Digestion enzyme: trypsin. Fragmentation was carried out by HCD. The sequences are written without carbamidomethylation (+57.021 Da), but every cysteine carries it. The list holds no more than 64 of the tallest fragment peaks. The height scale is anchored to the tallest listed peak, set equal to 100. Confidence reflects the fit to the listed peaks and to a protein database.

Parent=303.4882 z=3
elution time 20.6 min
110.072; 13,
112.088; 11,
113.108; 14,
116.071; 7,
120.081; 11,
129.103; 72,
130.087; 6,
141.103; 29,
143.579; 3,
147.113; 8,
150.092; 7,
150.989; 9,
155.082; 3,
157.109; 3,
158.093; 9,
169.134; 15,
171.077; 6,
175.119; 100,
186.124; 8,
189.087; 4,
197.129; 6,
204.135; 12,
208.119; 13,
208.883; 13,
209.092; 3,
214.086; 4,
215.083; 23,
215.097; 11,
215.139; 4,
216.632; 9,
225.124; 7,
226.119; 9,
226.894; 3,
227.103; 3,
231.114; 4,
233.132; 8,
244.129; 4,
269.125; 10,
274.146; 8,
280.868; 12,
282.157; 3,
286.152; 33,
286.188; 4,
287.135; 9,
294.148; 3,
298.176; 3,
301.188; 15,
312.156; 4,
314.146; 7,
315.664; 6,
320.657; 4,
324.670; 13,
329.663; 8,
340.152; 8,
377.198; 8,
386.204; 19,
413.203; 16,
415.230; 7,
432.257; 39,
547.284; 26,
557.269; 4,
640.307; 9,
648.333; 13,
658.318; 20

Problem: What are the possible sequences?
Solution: M[+15.9949]LTDKER
Match probability: 98%
Also possible: n/a

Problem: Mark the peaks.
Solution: 175.119 = y1, 432.257 = y3, 286.152 = y2-H2O, 547.284 = y4, 413.203 = b4-CH4SO, 324.670 = y5 2+, 208.119 = y3-NH3 2+, 648.333 = y5, 112.088 = immonium R-NH3, 287.135 = y2-NH3, 216.632 = y3 2+, 158.093 = y1-NH3, 233.132 = a2, 274.146 = y4 2+, 415.230 = y3-NH3, 197.129 = b2-CH4SO, 315.664 = y5-H2O 2+, 143.579 = y2-H2O 2+, 282.157 = prec-CH4SO 3+, 298.176 = b3-CH4SO, 294.148 = b5-H2O 2+, 157.109 = y1-H2O

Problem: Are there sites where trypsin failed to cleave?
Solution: The count is 1, after K5.

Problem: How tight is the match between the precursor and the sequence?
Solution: m/z calculated: 303.4884. Resulting error: -0.6 ppm.

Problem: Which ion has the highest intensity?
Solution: That's y1 at m/z 175.119, in other words the last residue (R), charge 1+.

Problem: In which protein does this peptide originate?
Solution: Lamin-B1 (LMNB1, P20700, Homo sapiens), residues 338 to 344.